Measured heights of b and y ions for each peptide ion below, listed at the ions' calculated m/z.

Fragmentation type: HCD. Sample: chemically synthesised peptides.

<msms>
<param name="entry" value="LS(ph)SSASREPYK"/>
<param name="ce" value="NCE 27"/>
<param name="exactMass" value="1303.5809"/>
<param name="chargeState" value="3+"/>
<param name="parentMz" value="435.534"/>
<mass_to_charge>147.113 281.090 310.176 390.206 407.229 425.725 469.241 512.757 596.256 692.373 779.405 850.442 937.474</mass_to_charge>
<rel>65 12 18 8 57 18 71 100 45 7 34 23 14</rel>
<annotation>"y1" "b2" "y2" "y6²⁺" "y3" "y7²⁺" "y8²⁺" "y9²⁺" "y10²⁺" "y5" "y6" "y7" "y8"</annotation>
</msms>

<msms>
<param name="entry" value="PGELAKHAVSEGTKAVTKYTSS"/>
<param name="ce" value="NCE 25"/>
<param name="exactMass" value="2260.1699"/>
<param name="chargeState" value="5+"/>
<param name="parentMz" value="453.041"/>
<mass_to_charge>106.050 155.081 193.082 245.138 268.817 284.124 294.130 301.840 330.850 367.203 373.865 392.872 393.206 397.208 402.722 452.256 453.565 457.193 468.245 469.253 492.772 492.932 495.772 525.954 543.295 559.637 560.293 571.806 585.288 588.804 596.340 602.335 636.328 639.328 656.690 660.025 679.844 686.336 703.375 738.894 785.404 838.952 856.441 903.505</mass_to_charge>
<rel>66 7 13 2 4 13 3 14 9 24 12 1 3 12 100 42 7 2 11 8 9 13 13 9 3 11 12 40 10 7 10 7 18 12 4 3 69 16 7 3 5 4 5 2</rel>
<annotation>"y1" "b2" "y2" "b7³⁺" "b8³⁺" "b3" "y3" "b9³⁺" "b10³⁺" "b7²⁺" "b11³⁺" "b12³⁺" "y7²⁺" "b4" "b8²⁺" "b9²⁺" "y13³⁺" "y4" "b5" "b14³⁺" "y9²⁺" "b15³⁺" "b10²⁺" "b16³⁺" "y10²⁺" "b17³⁺" "b11²⁺" "y11²⁺" "y5" "b12²⁺" "b6" "b18³⁺" "y12²⁺" "b13²⁺" "b19³⁺" "y19³⁺" "y13²⁺" "y6" "b14²⁺" "b15²⁺" "y7" "b17²⁺" "y8" "b9"</annotation>
</msms>

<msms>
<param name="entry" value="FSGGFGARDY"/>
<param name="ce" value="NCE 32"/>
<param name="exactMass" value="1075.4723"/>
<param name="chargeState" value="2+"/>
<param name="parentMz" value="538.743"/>
<mass_to_charge>182.081 235.108 349.151 364.672 453.209 524.246 581.268 728.336 785.358 842.379 895.406 929.411</mass_to_charge>
<rel>3 17 4 4 3 5 46 17 19 100 1 67</rel>
<annotation>"y1" "b2" "b4" "y6²⁺" "y3" "y4" "y5" "y6" "y7" "y8" "b9" "y9"</annotation>
</msms>

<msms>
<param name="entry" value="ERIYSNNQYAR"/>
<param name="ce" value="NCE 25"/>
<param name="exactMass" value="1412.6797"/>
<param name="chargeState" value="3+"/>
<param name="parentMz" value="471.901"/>
<mass_to_charge>175.119 205.113 246.156 286.151 325.169 326.164 399.235 409.219 439.212 503.241 537.278 562.298 649.330 651.321 763.373 765.364 852.396 877.416 1005.475</mass_to_charge>
<rel>18 2 72 6 2 8 21 100 18 6 35 30 20 20 40 5 2 11 5</rel>
<annotation>"y1" "y3²⁺" "y2" "b2" "b5²⁺" "y5²⁺" "b3" "y3" "b7²⁺" "b8²⁺" "y4" "b4" "b5" "y5" "b6" "y6" "y7" "b7" "b8"</annotation>
</msms>

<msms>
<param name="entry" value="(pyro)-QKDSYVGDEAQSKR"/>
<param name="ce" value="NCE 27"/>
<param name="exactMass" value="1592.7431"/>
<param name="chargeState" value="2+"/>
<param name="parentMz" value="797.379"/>
<mass_to_charge>175.119 240.134 303.214 355.161 390.246 442.193 495.254 518.305 576.786 589.342 605.257 620.302 677.815 704.325 718.384 761.346 833.411 876.373 890.433 989.501 1076.453 1152.564 1204.512 1239.596 1354.623 1419.639</mass_to_charge>
<rel>18 10 3 16 12 10 3 5 2 13 19 30 9 22 26 3 12 17 100 50 2 13 2 7 4 4</rel>
<annotation>"y1" "b2" "y2" "b3" "y3" "b4" "y9²⁺" "y4" "y10²⁺" "y5" "b5" "y11²⁺" "y12²⁺" "b6" "y6" "b7" "y7" "b8" "y8" "y9" "b10" "y10" "b11" "y11" "y12" "b13"</annotation>
</msms>

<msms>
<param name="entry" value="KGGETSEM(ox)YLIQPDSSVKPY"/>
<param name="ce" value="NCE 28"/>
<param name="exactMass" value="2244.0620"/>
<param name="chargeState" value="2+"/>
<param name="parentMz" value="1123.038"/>
<mass_to_charge>186.124 279.134 372.188 407.229 473.235 506.297 556.750 560.267 593.329 613.292 677.321 680.361 689.310 725.848 795.388 826.877 836.345 870.393 892.441 919.927 983.975 999.409 1020.500 1030.480 1032.501 1112.493 1133.584 1225.577 1246.668 1353.635 1409.731 1556.766 1565.715 1652.747 1739.779 1838.848 1966.943</mass_to_charge>
<rel>2 60 5 57 5 4 8 4 3 7 8 21 14 2 3 2 10 2 67 4 6 19 21 2 13 32 17 75 9 100 6 3 8 2 3 11 4</rel>
<annotation>"b2" "y2" "b4" "y3" "b5" "y4" "b10²⁺" "b6" "y5" "b11²⁺" "b12²⁺" "y6" "b7" "b13²⁺" "y7" "b15²⁺" "b8" "b16²⁺" "y8" "b17²⁺" "b18²⁺" "b9" "y9" "y18²⁺" "b19²⁺" "b10" "y10" "b11" "y11" "b12" "y12" "y13" "b14" "b15" "b16" "b17" "b18"</annotation>
</msms>

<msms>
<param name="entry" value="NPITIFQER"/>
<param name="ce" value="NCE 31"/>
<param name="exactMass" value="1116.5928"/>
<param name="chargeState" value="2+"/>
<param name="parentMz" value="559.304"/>
<mass_to_charge>175.119 212.103 304.162 325.187 426.235 432.220 502.282 579.289 692.373 793.420 906.504 1003.557</mass_to_charge>
<rel>8 10 4 27 4 13 13 62 32 100 23 2</rel>
<annotation>"y1" "b2" "y2" "b3" "b4" "y3" "y8²⁺" "y4" "y5" "y6" "y7" "y8"</annotation>
</msms>